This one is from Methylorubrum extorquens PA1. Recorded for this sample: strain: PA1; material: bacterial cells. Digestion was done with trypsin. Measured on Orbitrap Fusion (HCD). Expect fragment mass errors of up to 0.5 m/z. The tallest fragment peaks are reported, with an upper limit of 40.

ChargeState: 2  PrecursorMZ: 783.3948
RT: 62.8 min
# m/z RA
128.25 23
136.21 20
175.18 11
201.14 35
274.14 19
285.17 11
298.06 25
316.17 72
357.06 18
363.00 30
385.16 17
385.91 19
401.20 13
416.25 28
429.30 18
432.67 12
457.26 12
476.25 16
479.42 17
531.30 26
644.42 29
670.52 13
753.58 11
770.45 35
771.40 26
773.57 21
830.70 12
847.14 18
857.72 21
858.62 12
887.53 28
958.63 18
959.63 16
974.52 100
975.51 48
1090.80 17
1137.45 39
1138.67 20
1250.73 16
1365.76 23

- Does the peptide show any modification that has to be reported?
  No, none.

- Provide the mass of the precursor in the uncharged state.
  First m/z − 1.00728, then × 2: 1564.775 Da.

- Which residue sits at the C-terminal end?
  R, that is, arginine.

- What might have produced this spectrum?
  VTDLYSNEIDQLR (0.99)

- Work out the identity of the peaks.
  - 175.18: y_1
- 416.25: y_3
- 531.30: y_4
- 644.42: y_5
- 773.57: y_6
- 887.53: y_7
- 974.52: y_8
- 1137.45: y_9
- 1250.73: y_10
- 1365.76: y_11
- 201.14: b_2
- 316.17: b_3
- 429.30: b_4
- 298.06: b_3-H2O
- 401.20: a_4
- 136.21: immonium Y
- 975.51: y_8 isotope